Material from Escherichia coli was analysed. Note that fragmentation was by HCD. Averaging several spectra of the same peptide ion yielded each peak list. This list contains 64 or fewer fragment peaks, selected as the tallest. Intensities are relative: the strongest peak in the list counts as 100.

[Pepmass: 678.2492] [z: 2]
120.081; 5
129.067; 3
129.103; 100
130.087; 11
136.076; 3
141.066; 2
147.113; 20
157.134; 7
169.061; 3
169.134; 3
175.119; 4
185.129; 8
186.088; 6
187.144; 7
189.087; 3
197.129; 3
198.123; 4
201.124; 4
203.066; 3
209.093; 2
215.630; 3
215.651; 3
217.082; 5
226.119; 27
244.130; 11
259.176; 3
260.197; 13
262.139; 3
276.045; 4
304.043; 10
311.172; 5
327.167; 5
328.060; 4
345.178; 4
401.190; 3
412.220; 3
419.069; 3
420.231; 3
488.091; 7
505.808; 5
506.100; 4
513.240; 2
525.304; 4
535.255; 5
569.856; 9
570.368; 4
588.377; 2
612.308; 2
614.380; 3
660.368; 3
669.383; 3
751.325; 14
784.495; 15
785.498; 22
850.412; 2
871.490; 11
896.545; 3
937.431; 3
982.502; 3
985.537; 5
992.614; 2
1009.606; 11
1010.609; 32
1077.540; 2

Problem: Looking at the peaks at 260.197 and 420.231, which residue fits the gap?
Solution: Gap 160.034: cysteine (C) with carbamidomethylation, residue mass 160.031.

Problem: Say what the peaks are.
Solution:
y1 +K 147.11
y2 +I 260.20
y3 +C(cam) 420.23
y4 +D 535.26
y6 +SE 751.33
y8 +SV 937.43
b2 +C(pyrocam)C(cam) 304.04
b3 +D 419.07
b4 +S 506.10
y1-H2O 129.10
y1-NH3 130.09
b4-H2O 488.09
a2 276.05

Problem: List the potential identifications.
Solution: C(pyrocam)C(cam)DSVSEDC(cam)IK (0.99)